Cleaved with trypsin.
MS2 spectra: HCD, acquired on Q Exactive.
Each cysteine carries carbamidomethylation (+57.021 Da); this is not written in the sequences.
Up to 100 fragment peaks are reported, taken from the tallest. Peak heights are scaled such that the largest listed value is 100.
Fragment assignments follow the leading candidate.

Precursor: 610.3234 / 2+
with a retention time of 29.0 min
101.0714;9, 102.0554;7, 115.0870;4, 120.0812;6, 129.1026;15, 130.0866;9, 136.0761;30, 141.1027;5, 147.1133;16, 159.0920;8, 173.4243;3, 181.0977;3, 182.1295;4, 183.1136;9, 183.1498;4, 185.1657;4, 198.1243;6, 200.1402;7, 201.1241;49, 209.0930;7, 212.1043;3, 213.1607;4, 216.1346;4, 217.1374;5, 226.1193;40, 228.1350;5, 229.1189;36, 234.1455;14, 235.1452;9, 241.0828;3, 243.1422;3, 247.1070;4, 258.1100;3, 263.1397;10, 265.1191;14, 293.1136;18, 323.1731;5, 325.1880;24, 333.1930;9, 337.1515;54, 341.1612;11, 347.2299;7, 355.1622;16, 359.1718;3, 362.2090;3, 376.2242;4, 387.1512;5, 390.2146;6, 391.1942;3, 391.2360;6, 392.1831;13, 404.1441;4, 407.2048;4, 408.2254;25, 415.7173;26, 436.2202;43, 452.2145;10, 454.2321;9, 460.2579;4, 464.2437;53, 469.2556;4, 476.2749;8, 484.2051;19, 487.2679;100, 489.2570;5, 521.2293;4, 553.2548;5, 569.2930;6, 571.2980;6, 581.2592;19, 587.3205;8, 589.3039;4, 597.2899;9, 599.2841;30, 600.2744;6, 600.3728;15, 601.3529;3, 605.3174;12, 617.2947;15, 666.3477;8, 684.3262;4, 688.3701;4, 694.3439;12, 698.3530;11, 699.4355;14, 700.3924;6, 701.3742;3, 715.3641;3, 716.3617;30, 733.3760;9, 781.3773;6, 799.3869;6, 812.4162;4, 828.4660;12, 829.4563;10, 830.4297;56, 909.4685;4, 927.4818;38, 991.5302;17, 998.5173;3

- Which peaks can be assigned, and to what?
  102.0554 is immonium E, 129.1026 is y1-H2O, 130.0866 is y1-NH3, 136.0761 is immonium Y, 147.1133 is y1, 159.0920 is immonium W, 201.1241 is a2, 229.1189 is b2, 333.1930 is y2, 341.1612 is PGW internal, 390.2146 is y3, 392.1831 is b3, 469.2556 is y4-H2O, 487.2679 is y4, 521.2293 is b4, 715.3641 is b6-H2O, 733.3760 is b6, 812.4162 is b7-H2O, 828.4660 is y7, 830.4297 is b7, 991.5302 is y8

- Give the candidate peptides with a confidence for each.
  VEYEVLPGWK
Estimated confidence: confident, 99%

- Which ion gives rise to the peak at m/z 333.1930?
  The signal at m/z 333.1930 is annotated y2: the last 2 residues (WK), charge 1+.